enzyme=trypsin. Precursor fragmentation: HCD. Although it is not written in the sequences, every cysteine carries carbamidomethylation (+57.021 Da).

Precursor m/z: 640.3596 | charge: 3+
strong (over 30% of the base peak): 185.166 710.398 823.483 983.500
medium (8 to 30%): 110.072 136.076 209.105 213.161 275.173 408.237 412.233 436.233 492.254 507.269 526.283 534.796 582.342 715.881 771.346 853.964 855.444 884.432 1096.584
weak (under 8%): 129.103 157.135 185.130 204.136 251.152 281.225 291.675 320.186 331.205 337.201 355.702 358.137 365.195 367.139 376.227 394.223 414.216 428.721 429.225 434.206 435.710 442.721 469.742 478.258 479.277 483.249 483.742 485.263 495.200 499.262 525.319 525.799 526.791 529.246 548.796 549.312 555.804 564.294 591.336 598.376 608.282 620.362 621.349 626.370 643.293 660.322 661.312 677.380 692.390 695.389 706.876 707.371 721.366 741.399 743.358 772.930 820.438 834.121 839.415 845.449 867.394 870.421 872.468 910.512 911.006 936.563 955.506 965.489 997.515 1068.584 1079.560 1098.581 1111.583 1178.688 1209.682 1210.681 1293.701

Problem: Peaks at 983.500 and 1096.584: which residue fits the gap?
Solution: Subtraction gives 113.084, which matches the residue mass of leucine or isoleucine (L/I) (113.084).

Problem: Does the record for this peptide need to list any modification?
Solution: Yes, it has deamidation on N6.

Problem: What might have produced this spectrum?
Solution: VLYLHN[+0.9840]NQLLAGGLHAGK
Confidence: probable, 95%

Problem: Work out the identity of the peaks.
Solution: 110.072 (H immonium); 129.103 (y1-H2O); 136.076 (Y immonium); 157.135 (int. LA-CO); 185.130 (int. LA); 185.166 (a2); 204.136 (y2); 209.105 (int. HA); 213.161 (b2); 251.152 (int. LH); 275.173 (y3); 291.675 (y6++); 320.186 (y7++); 355.702 (y8++); 358.137 (int. N[+0.9840]NQ); 365.195 (int. GGLH); 367.139 (int. HN[+0.9840]N); 376.227 (b3); 394.223 (y4-H2O); 412.233 (y4); 414.216 (int. YLH); 483.249 (b8-H2O++); 483.742 (b8-NH3++); 492.254 (b8++); 495.200 (int. HN[+0.9840]NQ); 525.319 (y5); 529.246 (int. YLHN[+0.9840]); 548.796 (b9++); 582.342 (y6); 598.376 (a5); 626.370 (b5); 707.371 (y14-NH3++); 710.398 (y8); 715.881 (y14++); 741.399 (b6); 823.483 (y9); 845.449 (y16-NH3++); 853.964 (y16++); 855.444 (b7); 910.512 (y17++); 911.006 (y17++ isotope); 936.563 (y10); 955.506 (a8); 965.489 (b8-H2O); 983.500 (b8); 1068.584 (a9); 1079.560 (b9-NH3); 1096.584 (b9); 1178.688 (y12); 1209.682 (b10); 1293.701 (y13)